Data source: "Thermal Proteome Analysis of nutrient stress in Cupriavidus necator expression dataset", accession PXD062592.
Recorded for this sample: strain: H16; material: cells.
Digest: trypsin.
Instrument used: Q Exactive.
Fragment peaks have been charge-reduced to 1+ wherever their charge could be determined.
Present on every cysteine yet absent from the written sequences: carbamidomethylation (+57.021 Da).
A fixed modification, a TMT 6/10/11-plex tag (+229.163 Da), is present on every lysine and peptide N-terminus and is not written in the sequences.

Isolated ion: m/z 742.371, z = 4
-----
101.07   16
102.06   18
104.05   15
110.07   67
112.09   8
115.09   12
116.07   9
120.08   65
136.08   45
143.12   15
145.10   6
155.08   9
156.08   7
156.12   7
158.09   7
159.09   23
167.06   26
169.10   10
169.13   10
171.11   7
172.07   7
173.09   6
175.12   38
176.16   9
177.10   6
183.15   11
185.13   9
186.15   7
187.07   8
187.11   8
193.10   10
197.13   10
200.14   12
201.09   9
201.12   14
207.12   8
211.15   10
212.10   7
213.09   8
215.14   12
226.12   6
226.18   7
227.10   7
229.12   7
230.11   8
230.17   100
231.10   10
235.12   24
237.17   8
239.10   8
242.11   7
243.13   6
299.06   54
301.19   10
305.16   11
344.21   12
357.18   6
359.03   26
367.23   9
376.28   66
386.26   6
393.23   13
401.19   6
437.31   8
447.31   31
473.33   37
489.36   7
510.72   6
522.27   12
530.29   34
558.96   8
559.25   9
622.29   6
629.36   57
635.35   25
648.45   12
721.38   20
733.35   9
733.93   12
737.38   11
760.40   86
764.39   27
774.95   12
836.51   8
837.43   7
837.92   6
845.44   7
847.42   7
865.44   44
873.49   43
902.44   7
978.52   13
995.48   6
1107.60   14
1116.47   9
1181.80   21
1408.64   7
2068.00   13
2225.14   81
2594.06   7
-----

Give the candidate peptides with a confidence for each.
NWVMIPHVTNHDEADITELEAFR [99%]

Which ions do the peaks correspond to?
cleaved tag 230.17, b4 760.40, immonium H 110.07, immonium F 120.08, b3 629.36, y7 865.44, b5 873.49, y1 175.12, b2 530.29, y6 764.39, y5 635.35, immonium W 159.09, immonium E 102.06, immonium M 104.05, b7 1107.60, y3 393.23, y8 978.52, b1 344.21, y4 522.27, y2-NH3 305.16, immonium R-NH3 112.09, b12(2+) 837.43, y1-NH3 158.09